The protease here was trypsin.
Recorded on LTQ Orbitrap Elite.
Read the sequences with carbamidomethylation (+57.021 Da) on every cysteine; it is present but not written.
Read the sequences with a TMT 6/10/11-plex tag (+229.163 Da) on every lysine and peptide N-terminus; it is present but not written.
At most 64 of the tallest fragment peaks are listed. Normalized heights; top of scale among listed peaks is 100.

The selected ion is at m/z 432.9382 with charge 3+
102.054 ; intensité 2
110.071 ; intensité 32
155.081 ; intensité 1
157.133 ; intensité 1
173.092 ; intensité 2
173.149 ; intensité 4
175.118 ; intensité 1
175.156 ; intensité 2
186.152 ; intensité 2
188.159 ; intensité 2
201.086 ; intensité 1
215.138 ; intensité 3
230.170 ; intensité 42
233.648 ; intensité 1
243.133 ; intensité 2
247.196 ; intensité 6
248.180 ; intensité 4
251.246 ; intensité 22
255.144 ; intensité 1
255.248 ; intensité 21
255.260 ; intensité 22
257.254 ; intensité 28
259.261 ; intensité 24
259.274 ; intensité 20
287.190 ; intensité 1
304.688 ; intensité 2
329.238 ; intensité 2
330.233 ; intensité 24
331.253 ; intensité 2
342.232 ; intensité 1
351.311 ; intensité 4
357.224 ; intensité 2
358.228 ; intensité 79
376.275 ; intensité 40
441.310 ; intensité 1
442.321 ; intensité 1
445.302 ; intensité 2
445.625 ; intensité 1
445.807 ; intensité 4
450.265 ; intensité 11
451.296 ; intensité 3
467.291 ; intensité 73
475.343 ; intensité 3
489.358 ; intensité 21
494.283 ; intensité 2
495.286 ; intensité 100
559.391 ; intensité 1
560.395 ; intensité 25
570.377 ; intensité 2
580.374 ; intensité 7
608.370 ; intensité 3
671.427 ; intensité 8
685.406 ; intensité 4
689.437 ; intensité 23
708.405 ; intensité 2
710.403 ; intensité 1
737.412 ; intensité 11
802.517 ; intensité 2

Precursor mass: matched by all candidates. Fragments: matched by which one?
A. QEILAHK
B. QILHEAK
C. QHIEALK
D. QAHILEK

(C)
Matches among the b and y ions: 2 for A, 2 for B, 10 for C and 2 for D.

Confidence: confident
Matched peaks: 102.054 imm(E); 110.071 imm(H); 173.092 int(EA-CO); 201.086 int(EA); 215.138 int(IE-CO); 230.170 intact tag; 243.133 int(IE); 304.688 b3++; 330.233 a1; 358.228 b1; 376.275 y1; 467.291 a2; 489.358 y2; 495.286 b2; 560.395 y3; 580.374 a3; 608.370 b3; 671.427 y4-H2O; 689.437 y4; 737.412 b4; 802.517 y5